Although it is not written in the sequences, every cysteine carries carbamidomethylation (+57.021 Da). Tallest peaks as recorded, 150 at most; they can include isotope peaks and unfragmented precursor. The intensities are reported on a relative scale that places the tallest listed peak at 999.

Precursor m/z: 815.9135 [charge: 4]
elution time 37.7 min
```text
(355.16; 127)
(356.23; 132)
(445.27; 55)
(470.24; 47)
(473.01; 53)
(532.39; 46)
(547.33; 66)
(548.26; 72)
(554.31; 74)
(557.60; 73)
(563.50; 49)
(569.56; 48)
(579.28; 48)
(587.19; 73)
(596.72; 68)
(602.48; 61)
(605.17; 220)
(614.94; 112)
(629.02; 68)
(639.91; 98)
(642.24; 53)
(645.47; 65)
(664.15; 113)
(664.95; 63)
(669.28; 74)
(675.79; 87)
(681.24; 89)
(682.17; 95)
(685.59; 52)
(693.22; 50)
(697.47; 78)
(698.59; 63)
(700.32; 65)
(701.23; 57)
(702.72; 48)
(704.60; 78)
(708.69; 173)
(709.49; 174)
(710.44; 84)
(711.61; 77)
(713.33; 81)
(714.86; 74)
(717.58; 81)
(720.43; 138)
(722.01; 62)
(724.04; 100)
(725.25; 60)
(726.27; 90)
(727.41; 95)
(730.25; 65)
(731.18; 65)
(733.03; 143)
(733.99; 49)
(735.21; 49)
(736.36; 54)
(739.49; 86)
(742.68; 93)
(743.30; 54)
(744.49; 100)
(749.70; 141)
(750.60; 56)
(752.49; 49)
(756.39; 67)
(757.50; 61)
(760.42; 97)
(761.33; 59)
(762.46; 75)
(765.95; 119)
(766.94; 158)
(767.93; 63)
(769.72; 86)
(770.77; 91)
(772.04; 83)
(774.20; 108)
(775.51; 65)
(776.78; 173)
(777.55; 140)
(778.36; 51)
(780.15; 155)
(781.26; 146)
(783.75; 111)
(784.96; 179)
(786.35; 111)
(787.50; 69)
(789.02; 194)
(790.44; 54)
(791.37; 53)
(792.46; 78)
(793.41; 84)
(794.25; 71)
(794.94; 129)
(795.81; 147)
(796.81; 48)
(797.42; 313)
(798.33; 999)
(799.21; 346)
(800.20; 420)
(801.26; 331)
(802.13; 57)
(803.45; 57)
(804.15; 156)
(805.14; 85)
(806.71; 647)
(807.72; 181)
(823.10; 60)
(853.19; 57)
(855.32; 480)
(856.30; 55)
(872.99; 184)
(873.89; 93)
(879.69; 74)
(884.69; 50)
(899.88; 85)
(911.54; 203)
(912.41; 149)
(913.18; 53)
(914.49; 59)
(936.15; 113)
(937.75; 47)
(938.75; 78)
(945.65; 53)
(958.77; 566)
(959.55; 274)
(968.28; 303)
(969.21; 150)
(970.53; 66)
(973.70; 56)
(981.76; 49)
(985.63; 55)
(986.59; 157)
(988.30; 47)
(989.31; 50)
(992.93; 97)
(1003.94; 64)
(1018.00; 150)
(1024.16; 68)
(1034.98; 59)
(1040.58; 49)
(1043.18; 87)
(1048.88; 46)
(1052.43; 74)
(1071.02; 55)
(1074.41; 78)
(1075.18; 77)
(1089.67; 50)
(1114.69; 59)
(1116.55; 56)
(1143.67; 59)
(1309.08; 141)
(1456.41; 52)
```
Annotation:
* 958.77 = y26^3+
* 855.32 = y16^2+
* 797.42 = y15^2+
* 968.28 = y18^2+
* 911.54 = y17^2+
* 872.99 = y24^3+
* 986.59 = b9
* 1018.00 = y19^2+
* 733.03 = y14^2+
* 1309.08 = y24^2+
* 720.43 = b13^2+
* 664.15 = b12^2+
* 639.91 = y12^2+ or y18-H2O^3+
ID: SDGKPCPPFKIVILDEADSM[Oxidation]TSAAQAALRR
Match confidence: firm
Modified residues: oxidation on M20
Monoisotopic mass: 3259.6329 Da
Bonds covered: 9 of 29

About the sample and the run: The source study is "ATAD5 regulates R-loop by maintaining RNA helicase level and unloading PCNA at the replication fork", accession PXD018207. Sampled organism(s): Homo sapiens. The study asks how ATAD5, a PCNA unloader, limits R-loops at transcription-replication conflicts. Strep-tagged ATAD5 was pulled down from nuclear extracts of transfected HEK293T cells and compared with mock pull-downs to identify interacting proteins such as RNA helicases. Recorded for this sample: strain: HEK293T; material: nuclear extract; treatment: bait Strep-tagII-ATAD5; extract: Strep-Tactin pull-down. Proteins were proteolysed with trypsin. Fragmentation by CID; spectra measured on Orbitrap Fusion Lumos. Fragment tolerance: 0.5 m/z.